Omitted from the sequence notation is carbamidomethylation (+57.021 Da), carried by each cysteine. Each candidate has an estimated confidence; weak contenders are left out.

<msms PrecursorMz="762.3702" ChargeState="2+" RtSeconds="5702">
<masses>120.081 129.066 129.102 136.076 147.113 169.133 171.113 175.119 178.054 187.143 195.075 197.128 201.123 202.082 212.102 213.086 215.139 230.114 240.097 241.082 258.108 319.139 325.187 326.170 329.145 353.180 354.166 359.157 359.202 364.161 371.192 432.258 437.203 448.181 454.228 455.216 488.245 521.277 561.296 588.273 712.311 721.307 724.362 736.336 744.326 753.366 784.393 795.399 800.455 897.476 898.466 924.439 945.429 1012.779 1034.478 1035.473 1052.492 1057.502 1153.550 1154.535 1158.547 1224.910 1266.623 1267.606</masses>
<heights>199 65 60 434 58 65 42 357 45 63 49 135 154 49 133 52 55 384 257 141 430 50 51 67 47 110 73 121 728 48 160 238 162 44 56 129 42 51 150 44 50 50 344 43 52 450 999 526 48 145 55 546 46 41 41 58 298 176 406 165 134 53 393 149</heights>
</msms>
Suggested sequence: QELTQEAYESAVR
Reliability: very strong
Mods: none
Theoretical neutral mass: 1522.7264 Da
Share of listed intensity explained: 60%
Cleavages seen: 9 of 12
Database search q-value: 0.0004
Observed mass: 1522.726 Da
Order taken from the database: Q1-E2, S10-V12
Peak assignments: 136.08 Imm-Y, 171.11 int(AV), 175.12 y1, 187.14 int(LT-CO), 197.13 int(LT-H2O), 215.14 int(LT), 230.11 a2, 240.10 b2-H2O, 241.08 b2-NH3, 258.11 b2, 329.15 int(QEA), 353.18 b3-H2O, 354.17 b3-NH3, 359.16 int(TQE), 371.19 b3, 432.26 y4, 454.23 b4-H2O, 455.22 b4-NH3, 561.30 y5, 712.31 b6-NH3, 724.36 y6, 753.37 parent-H2O++, 795.40 y7, 924.44 y8, 945.43 b8-H2O, 1034.48 y9-H2O, 1035.47 y9-NH3, 1052.49 y9, 1153.55 y10, 1266.62 y11

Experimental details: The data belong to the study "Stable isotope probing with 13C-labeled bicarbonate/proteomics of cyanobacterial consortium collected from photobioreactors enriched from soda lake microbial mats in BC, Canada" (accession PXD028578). The sample was prepared from Phormidium sp. OSCR. The digest was prepared with trypsin. Instrument = Q Exactive; fragmentation = HCD.